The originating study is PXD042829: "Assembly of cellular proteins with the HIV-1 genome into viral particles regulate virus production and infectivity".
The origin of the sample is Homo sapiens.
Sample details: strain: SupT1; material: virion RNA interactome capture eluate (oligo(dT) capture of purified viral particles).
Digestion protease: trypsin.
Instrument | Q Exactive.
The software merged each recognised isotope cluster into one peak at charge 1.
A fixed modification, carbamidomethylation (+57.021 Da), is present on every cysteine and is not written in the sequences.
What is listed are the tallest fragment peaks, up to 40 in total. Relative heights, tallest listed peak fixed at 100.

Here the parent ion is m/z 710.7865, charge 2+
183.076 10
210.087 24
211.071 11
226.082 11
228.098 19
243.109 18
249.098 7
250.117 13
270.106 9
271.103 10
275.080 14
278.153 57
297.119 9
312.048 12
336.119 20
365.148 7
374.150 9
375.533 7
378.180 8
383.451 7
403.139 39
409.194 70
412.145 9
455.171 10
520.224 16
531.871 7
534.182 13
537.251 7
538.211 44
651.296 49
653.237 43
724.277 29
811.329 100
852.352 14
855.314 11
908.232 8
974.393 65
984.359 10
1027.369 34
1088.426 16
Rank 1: ASSSNYCNQMMK (confident, 99%)
Formula: C55H89N17O21S3; Calculated mass: 1419.5581 Da; Precursor mass error: +0.2 ppm; Backbone bonds with an ion: 7 of 11; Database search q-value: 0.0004; From protein: Ribonuclease pancreatic (RNASE1, P61823); Species: Bos taurus; Precursor neutral mass: 1419.558 Da
Fragment annotation: b3-H2O = 228.098 | internal NQ = 243.109 | internal CN = 275.080 | y2 = 278.153 | internal SNY = 365.148 | internal NQM = 374.150 | internal CNQ = 403.139 | y3 = 409.194 | y4-NH3 = 520.224 | internal CNQM = 534.182 | y4 = 537.251 | y5 = 651.296 | y6 = 811.329 | y7 = 974.393 | y8 = 1088.426